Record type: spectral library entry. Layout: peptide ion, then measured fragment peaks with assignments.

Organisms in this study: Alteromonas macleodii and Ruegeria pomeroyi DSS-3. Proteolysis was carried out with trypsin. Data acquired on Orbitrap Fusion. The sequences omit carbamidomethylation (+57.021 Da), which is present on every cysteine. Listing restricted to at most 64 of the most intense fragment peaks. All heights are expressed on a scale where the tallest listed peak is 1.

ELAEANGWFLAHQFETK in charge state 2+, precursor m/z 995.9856
1617.857 (0.175)
1548.753 (0.391) "y13"
1478.723 (0.544) "y12+i"
1477.723 (0.483) "y12"
1398.686 (0.201)
1365.701 (0.165)
1363.681 (0.497) "y11"
1339.630 (0.139) "b12"
1307.658 (0.183) "y10+i"
1306.643 (0.141) "y10"
1294.599 (0.160)
1120.572 (0.975) "y9"
988.480 (0.152)
973.515 (0.618) "y8"
861.424 (0.428)
860.432 (0.854) "y7"
839.388 (0.145) "y14²⁺"
789.388 (0.729) "y6"
667.310 (0.159) "b7-H2O"
656.330 (0.114)
652.327 (0.512) "y5"
635.299 (0.136) "y5-NH3"
598.307 (0.125)
541.306 (0.162)
524.269 (0.419) "y4"
514.260 (0.106) "b5"
513.266 (0.194)
503.282 (0.122)
443.208 (0.103) "b4"
425.203 (0.136) "b4-H2O"
377.203 (0.175) "y3"
372.086 (0.123)
359.191 (0.163) "y3-H2O"
331.196 (0.178)
314.170 (0.490) "b3"
297.120 (0.110)
296.160 (0.193) "b3-H2O"
272.123 (0.448) "int. AEA"
268.164 (0.329)
266.124 (0.181) "int. HQ"
248.160 (0.527) "y2"
244.133 (0.080)
243.134 (0.733) "b2"
225.123 (0.316) "b2-H2O"
215.139 (1.000) "a2"
213.087 (0.090)
201.087 (0.865) "int. AE"
197.128 (0.156)
185.128 (0.132) "int. LA"
175.118 (0.336)
173.092 (0.110) "int. AE-CO"
171.112 (0.072)
159.091 (0.137) "W immonium"
Match probability: 99%

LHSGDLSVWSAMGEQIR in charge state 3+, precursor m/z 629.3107
1430.629 (0.162)
1283.546 (0.107)
1154.527 (0.133)
1077.515 (0.174) "y9"
1060.581 (0.226)
989.547 (0.258)
935.457 (0.147)
911.428 (0.145)
906.477 (0.197)
891.435 (0.480) "y8"
859.409 (0.228)
858.506 (0.489)
809.416 (0.301) "b8"
804.401 (0.319) "y7"
791.403 (0.257) "b8-H2O"
787.413 (0.226)
785.876 (0.236)
771.472 (1.000)
733.368 (0.448) "y6"
711.344 (0.394)
710.347 (0.178) "b7"
692.336 (0.214) "b7-H2O"
674.423 (0.260)
623.304 (0.258)
603.378 (0.329)
602.326 (0.677) "y5"
559.280 (0.200)
545.307 (0.124) "y4"
515.295 (0.240)
502.336 (0.159)
416.261 (0.105) "y3"
414.201 (0.145)
389.251 (0.188)
386.242 (0.218)
377.234 (0.112)
372.152 (0.109)
369.176 (0.107)
343.160 (0.111)
334.176 (0.199)
315.167 (0.129)
315.129 (0.179) "int. GEQ"
301.113 (0.115)
297.154 (0.153)
288.203 (0.766) "y2"
268.165 (0.120)
258.107 (0.109)
251.150 (0.254) "b2"
244.092 (0.576)
240.098 (0.195)
221.092 (0.202)
218.150 (0.122)
201.123 (0.155)
193.097 (0.254)
187.071 (0.114)
185.128 (0.180)
175.119 (0.470) "y1"
173.128 (0.181)
173.056 (0.109)
171.149 (0.234)
171.113 (0.214)
169.097 (0.180)
159.091 (0.844) "W immonium"
157.133 (0.221)
155.081 (0.168)
Match probability: 99%